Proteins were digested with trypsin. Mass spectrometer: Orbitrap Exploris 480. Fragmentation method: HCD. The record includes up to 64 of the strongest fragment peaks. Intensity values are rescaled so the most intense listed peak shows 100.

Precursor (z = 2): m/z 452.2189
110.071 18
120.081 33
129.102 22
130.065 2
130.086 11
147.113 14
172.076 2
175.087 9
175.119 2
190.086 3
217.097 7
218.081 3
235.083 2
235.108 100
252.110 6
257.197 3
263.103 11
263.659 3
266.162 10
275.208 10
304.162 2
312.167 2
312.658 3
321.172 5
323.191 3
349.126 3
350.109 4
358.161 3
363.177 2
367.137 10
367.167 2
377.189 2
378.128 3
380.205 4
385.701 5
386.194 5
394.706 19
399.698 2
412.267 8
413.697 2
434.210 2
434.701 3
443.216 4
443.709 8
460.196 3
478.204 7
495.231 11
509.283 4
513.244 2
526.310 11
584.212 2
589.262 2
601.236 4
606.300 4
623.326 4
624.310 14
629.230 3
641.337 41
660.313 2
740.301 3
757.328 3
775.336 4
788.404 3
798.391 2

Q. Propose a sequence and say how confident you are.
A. DFDNHKK [confident]

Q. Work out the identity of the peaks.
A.
  147.11 y1
  275.21 y2
  412.27 y3
  526.31 y4
  263.66 y4^2
  641.34 y5
  321.17 y5^2
  788.40 y6
  394.71 y6^2
  263.10 b2
  378.13 b3
  629.23 b5
  757.33 b6
  129.10 y1-18
  130.09 y1-17
  257.20 y2-18
  509.28 y4-17
  623.33 y5-18
  624.31 y5-17
  312.17 y5-18^2
  312.66 y5-17^2
  385.70 y6-18^2
  386.19 y6-17^2
  740.30 b6-17
  235.11 a2
  601.24 a5
  443.22 p-18^2
  443.71 p-17^2
  252.11 internal-NH
  266.16 internal-HK
  367.14 internal-DNH
  380.21 internal-NHK
  495.23 internal-DNHK
  110.07 Imm-H
  120.08 Imm-F

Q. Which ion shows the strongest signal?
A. The peak at m/z 235.108 is the ion a2, which here means the first 2 residues (DF), charge 1+, minus CO.

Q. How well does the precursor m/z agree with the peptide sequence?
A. The calculated m/z is 452.2196, so the error is -1.5 ppm.

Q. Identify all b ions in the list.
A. b2, b3, b5 and b6.